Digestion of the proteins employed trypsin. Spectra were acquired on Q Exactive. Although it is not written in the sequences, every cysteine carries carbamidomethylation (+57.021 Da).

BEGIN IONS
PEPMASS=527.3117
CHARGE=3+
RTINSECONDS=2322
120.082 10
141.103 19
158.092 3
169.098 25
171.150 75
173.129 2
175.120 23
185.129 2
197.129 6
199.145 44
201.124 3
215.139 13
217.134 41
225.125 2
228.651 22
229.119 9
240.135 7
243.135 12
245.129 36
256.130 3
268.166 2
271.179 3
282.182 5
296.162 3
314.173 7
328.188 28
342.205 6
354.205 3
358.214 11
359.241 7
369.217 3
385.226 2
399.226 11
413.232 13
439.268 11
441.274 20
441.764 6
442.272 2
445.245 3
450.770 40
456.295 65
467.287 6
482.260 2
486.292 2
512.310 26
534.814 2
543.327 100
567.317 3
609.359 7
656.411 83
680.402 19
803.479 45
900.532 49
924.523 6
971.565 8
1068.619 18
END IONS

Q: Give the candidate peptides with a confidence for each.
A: VVEIAPAPFLSPALR, 99%

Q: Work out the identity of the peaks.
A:
ion	m/z
imm. F	120.082
int. AP-CO	141.103
y1-NH3	158.092
int. AP	169.098
a2	171.150
int. LS-CO	173.129
y1	175.120
int. IA	185.129
b2	199.145
int. LS	201.124
int. EI-CO	215.139
int. PF-CO	217.134
int. EI-H2O	225.125
y4^2	228.651
int. VE	229.119
int. APA	240.135
int. EI	243.135
int. PF	245.129
int. SPA	256.130
y2-NH3	271.179
int. IAP	282.182
int. EIA-H2O	296.162
int. EIA	314.173
b3	328.188
int. VEI	342.205
int. PFL	358.214
y3	359.241
int. LSPA	369.217
y4-NH3	439.268
b4	441.274
y8-H2O^2	441.764
int. PFLS	445.245
y8^2	450.770
y4	456.295
y9^2	486.292
b5	512.310
y10^2	534.814
y5	543.327
b6	609.359
y6	656.411
b7	680.402
y7	803.479
y8	900.532
b9	924.523
y9	971.565
y10	1068.619

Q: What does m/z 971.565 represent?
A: The identity of the m/z 971.565 peak is y9: the last 9 residues (APFLSPALR), charge 1+.